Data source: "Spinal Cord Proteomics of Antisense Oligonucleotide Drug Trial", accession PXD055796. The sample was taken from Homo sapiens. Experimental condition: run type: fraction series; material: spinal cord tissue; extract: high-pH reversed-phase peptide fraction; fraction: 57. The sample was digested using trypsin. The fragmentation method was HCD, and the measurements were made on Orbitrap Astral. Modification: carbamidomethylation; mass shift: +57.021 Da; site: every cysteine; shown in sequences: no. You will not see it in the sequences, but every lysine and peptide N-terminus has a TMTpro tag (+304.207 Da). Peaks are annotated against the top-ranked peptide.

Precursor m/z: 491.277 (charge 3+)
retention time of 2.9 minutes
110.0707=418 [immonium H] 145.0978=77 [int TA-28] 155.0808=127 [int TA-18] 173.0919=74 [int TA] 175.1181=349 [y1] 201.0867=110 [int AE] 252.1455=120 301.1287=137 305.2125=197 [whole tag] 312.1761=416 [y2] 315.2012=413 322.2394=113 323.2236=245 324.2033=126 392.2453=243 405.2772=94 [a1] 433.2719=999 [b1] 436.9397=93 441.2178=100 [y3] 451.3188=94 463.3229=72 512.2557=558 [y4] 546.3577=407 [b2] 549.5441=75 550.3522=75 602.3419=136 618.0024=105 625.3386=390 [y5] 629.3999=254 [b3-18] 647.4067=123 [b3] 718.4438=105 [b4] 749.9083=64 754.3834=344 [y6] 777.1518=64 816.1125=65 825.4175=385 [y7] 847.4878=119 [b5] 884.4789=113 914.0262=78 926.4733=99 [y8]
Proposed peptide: QLTAELAEHR
Posterior probability: 99%
Modified residues: only the fixed ones
Chemical formula: C57[13C]7H107N17[15N]2O20
Calculated mass: 1470.8115 Da
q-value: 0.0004
Source protein: PH and SEC7 domain-containing protein 2 (PSD2, Q9BQI7)
Taxon: Homo sapiens
Order not fixed by the main ion series: none